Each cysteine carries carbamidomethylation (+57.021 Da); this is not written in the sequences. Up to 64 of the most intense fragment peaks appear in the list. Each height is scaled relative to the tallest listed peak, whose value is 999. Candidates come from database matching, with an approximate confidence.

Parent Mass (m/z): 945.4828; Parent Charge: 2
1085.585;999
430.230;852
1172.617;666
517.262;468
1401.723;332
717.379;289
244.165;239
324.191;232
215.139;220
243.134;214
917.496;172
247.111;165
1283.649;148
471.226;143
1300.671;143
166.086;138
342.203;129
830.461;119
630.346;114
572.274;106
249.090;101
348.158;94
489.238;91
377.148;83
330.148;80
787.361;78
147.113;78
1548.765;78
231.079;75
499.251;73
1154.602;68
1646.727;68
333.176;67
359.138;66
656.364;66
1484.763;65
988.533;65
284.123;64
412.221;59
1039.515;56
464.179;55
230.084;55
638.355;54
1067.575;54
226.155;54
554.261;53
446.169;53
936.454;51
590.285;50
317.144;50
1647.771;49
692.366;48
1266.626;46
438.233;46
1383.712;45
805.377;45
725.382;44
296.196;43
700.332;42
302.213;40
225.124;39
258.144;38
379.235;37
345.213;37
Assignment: EIVM[+15.9949]TQSPASLSLSPGEK
Probability correct: 0.99
Formula: C80H136N20O30S
Theoretical neutral mass: 1888.9452 Da
Mass error: +3.1 ppm
Intensity explained: 86%
Cleavages seen: 15 of 17
Annotated peaks: 147.113 [y(1)+], 215.139 [a(2)+], 225.124 [b(2)-H2O+], 231.079 [internal M[+15.9949]T-H2O], 243.134 [b(2)+], 247.111 [internal VM[+15.9949]], 249.090 [internal M[+15.9949]T], 258.144 [y(2)-H2O+], 284.123 [internal PGE], 317.144 [internal TQS], 324.191 [b(3)-H2O+], 330.148 [internal VM[+15.9949]T-H2O], 333.176 [y(3)+], 342.203 [b(3)+], 348.158 [internal VM[+15.9949]T], 359.138 [internal M[+15.9949]TQ-H2O], 377.148 [internal M[+15.9949]TQ], 412.221 [y(4)-H2O+], 430.230 [y(4)+], 464.179 [internal M[+15.9949]TQS], 471.226 [b(4)-H2O+], 489.238 [b(4)+], 499.251 [y(5)-H2O+], 517.262 [y(5)+], 572.274 [b(5)-H2O+], 590.285 [b(5)+], 630.346 [y(6)+], 692.366 [y(14)-H2O++], 700.332 [b(6)-H2O+], 717.379 [y(7)+], 787.361 [b(7)-H2O+], 805.377 [b(7)+], 830.461 [y(8)+], 917.496 [y(9)+], 988.533 [y(10)+], 1067.575 [y(11)-H2O+], 1085.585 [y(11)+], 1154.602 [y(12)-H2O+], 1172.617 [y(12)+], 1283.649 [y(13)-NH3+], 1300.671 [y(13)+], 1383.712 [y(14)-H2O+], 1401.723 [y(14)+], 1484.763 [y(15)-CH4SO+], 1548.765 [y(15)+]

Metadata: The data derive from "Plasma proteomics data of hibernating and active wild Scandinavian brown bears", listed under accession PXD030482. The sample under study is from Ursus arctos arctos. Conditions of this sample: material: blood plasma (EDTA); extract: 50K MWCO filter permeate. Digestion: trypsin. Instrument used: Q Exactive HF. Fragmentation used: HCD.